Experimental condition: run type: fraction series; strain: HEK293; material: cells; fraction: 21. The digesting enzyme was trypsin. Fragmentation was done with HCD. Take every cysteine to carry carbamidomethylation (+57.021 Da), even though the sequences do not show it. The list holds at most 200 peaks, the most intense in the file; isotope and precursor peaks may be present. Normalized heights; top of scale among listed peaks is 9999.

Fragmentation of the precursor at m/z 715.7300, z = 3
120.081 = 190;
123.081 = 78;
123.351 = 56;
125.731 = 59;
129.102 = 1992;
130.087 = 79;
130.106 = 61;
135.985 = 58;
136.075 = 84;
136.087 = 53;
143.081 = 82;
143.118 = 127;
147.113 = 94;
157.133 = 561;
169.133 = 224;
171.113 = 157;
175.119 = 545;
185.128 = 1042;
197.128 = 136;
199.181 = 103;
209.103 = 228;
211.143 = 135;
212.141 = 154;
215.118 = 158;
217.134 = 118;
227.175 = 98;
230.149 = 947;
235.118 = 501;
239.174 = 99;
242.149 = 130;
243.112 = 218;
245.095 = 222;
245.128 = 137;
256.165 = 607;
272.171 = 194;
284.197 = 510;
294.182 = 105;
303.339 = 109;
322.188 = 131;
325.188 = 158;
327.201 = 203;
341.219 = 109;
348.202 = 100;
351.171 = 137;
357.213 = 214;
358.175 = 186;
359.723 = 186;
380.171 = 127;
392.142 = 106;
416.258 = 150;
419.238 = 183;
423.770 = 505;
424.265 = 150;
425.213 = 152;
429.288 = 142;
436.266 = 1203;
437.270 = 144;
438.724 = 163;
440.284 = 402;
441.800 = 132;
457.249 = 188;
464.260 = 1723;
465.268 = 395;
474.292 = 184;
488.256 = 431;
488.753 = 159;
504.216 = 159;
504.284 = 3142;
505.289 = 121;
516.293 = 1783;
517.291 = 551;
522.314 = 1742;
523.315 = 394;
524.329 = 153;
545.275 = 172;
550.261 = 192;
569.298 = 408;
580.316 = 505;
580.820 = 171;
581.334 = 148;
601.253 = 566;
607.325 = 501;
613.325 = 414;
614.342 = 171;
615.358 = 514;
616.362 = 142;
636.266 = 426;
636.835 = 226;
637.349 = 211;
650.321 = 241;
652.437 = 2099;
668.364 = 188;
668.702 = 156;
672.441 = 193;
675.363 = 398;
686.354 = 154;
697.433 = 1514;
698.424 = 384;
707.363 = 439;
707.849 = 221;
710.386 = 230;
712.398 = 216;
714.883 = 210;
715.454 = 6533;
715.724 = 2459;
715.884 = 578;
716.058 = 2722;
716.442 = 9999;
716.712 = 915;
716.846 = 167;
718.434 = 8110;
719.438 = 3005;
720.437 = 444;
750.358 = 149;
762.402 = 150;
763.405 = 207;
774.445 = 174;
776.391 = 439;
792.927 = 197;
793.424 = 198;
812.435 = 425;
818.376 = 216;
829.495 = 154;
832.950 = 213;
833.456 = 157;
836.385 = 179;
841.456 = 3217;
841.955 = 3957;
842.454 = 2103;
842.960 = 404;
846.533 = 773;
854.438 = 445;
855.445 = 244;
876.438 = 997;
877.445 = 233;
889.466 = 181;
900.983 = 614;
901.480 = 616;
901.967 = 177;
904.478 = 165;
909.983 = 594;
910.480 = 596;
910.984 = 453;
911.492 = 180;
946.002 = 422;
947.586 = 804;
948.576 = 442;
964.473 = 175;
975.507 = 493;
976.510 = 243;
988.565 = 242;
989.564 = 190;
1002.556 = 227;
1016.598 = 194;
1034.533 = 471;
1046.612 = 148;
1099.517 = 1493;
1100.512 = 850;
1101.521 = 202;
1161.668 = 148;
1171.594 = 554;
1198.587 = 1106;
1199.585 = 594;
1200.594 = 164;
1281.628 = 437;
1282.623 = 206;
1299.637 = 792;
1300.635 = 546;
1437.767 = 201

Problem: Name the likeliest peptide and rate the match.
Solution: AALAHPFFQ(+0.98)DVTKPVPHLR
Posterior probability: 90%
Lower-ranked matches: n/a

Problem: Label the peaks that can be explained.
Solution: imm(F) = 120.081; b2 = 143.081; int. AL-CO = 157.133; int. PV-CO = 169.133; y1 = 175.119; int. AL = 185.128; int. PV = 197.128; int. AH = 209.103; int. TK-H2O = 212.141; int. PF-CO = 217.134; int. TK = 230.149; int. HP = 235.118; int. PF = 245.128; b3 = 256.165; int. PVP = 294.182; int. LAH = 322.188; b4 = 327.201; int. PHL = 348.202; y6 2+ = 359.723; int. FQ(+0.98)D = 392.142; int. LAHP = 419.238; y7 2+ = 423.770; a5 = 436.266; a5 isotope = 437.270; b5 = 464.260; b5 isotope = 465.268; y8 2+ = 474.292; y4 = 522.314; y4 isotope = 523.315; b10 2+ = 550.261; y10 2+ = 581.334; int. PFFQ(+0.98)D = 636.266; y11-NH3 2+ = 637.349; b12 2+ = 650.321; y17 3+ = 668.364; y17 3+ isotope = 668.702; y12-H2O 2+ = 710.386; precursor 3+ = 715.724; precursor 3+ isotope = 716.058; y6 = 718.434; y6 isotope = 719.438; y6 2nd isotope = 720.437; y13 2+ = 792.927; y13 2+ isotope = 793.424; b15 2+ = 812.435; y7-NH3 = 829.495; y14-NH3 2+ = 832.950; y14-NH3 2+ isotope = 833.456; y14 2+ = 841.456; y14 2+ isotope = 841.955; y14 2+ 2nd isotope = 842.454; y14 2+ 3rd isotope = 842.960; y7 = 846.533; y15-H2O 2+ = 900.983; y15-H2O 2+ isotope = 901.480; y15 2+ = 909.983; y15 2+ isotope = 910.480; y15 2+ 2nd isotope = 910.984; y15 2+ 3rd isotope = 911.492; y8 = 947.586; b10 = 1099.517; b10 isotope = 1100.512; b10 2nd isotope = 1101.521; y10 = 1161.668; b11 = 1198.587; b11 isotope = 1199.585; b11 2nd isotope = 1200.594; b12-H2O = 1281.628; b12-H2O isotope = 1282.623; b12 = 1299.637; b12 isotope = 1300.635; y12 = 1437.767